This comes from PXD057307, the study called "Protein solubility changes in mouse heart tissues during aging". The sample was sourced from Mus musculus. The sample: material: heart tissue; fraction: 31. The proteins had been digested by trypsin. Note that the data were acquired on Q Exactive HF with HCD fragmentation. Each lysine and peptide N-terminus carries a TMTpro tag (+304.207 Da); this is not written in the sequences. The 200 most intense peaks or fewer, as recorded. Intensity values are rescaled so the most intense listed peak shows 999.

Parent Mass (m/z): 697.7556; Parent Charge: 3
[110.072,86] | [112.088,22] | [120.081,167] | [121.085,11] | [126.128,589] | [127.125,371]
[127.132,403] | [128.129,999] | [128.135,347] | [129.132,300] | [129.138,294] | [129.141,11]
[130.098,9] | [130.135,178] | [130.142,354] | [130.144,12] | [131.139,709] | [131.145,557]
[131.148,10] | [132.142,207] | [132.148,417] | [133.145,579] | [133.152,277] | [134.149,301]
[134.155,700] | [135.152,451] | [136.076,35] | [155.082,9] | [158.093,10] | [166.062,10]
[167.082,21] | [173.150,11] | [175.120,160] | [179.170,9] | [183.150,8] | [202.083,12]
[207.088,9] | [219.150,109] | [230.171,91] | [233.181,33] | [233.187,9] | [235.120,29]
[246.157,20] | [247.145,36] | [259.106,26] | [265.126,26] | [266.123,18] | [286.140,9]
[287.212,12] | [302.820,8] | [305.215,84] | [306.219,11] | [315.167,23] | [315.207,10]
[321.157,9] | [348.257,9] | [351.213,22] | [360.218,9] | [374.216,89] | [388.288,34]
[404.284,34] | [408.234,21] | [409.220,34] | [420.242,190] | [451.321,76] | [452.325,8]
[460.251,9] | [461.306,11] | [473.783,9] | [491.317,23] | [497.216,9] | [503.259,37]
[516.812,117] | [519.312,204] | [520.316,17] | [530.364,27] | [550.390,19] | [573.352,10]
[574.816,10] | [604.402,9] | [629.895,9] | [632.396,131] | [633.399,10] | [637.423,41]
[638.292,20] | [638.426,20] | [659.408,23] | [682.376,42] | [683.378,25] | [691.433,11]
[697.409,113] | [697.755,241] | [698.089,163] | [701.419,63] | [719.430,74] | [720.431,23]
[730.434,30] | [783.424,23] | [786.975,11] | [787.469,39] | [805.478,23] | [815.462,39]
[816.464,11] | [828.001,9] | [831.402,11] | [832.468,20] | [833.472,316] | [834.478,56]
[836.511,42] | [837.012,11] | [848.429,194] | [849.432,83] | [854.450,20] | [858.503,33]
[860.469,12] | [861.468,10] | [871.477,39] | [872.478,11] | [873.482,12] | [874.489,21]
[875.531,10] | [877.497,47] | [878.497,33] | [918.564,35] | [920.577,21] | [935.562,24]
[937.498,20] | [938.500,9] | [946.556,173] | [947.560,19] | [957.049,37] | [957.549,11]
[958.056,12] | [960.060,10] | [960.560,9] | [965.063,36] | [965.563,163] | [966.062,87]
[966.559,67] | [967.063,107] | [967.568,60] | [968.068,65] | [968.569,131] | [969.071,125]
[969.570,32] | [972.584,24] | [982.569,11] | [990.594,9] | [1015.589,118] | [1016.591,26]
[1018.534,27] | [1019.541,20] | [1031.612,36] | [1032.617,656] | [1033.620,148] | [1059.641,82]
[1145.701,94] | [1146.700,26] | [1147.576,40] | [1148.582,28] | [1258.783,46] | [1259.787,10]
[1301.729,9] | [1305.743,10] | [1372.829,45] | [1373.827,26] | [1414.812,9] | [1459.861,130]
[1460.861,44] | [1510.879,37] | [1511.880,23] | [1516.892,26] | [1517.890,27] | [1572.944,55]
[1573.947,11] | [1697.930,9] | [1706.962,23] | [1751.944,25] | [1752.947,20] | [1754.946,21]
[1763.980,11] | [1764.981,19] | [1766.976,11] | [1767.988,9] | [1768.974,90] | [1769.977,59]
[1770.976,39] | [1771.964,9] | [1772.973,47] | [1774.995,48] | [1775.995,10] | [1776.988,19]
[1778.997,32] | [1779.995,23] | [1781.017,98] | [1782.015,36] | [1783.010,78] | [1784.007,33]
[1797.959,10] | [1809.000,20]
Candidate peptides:
* DVLSNLIPKEQAR	0.99
Mass error: +5.0 ppm | Bonds covered: 12 of 12 | Protein: Citrate synthase, mitochondrial (Cs, Q9CZU6) | Residues whose order the peaks leave open: none
Annotation: imm. R-17 = 112.09, tag reporter = 126.13, tag reporter = 127.13, tag reporter = 127.13, tag reporter = 128.13, tag reporter = 128.14, tag reporter = 129.13, tag reporter = 129.14, tag reporter = 129.14, tag reporter = 130.14, tag reporter = 130.14, tag reporter = 130.14, tag reporter = 131.14, tag reporter = 131.15, tag reporter = 131.15, tag reporter = 132.14, tag reporter = 132.15, tag reporter = 133.15, tag reporter = 133.15, tag reporter = 134.15, tag reporter = 134.16, tag reporter = 135.15, y1-17 = 158.09, y1 = 175.12, SN internal = 202.08, y2 = 246.16, tag ion = 305.22, tag ion+i = 306.22, LSN internal = 315.17, y3 = 374.22, b1 = 420.24, a2 = 491.32, y4 = 503.26, y6(2+) = 516.81, b2 = 519.31, b2+i = 520.32, PK internal = 530.36, y7(2+) = 573.35, a3 = 604.40, y8(2+) = 629.90, b3 = 632.40, b3+i = 633.40, PKE internal = 659.41, a4 = 691.43, prec(3+) = 697.76, prec(3+)+i = 698.09, b4-18 = 701.42, b4 = 719.43, b4+i = 720.43, y10(2+) = 730.43, y11(2+) = 786.98, PKEQ internal = 787.47, a5 = 805.48, b5-18 = 815.46, b5-18+i = 816.46, y12-17(2+) = 828.00, b5 = 833.47, b5+i = 834.48, y12(2+) = 836.51, y12(2+)+i = 837.01, PKEQA internal = 858.50, a6 = 918.56, y5 = 935.56, b6 = 946.56, b6+i = 947.56, y6-17 = 1015.59, y6-17+i = 1016.59, y6 = 1032.62, y6+i = 1033.62, b7 = 1059.64, y7 = 1145.70, y7+i = 1146.70, y8 = 1258.78, y8+i = 1259.79, y9 = 1372.83, y9+i = 1373.83, y10 = 1459.86, y10+i = 1460.86, y11 = 1572.94, y11+i = 1573.95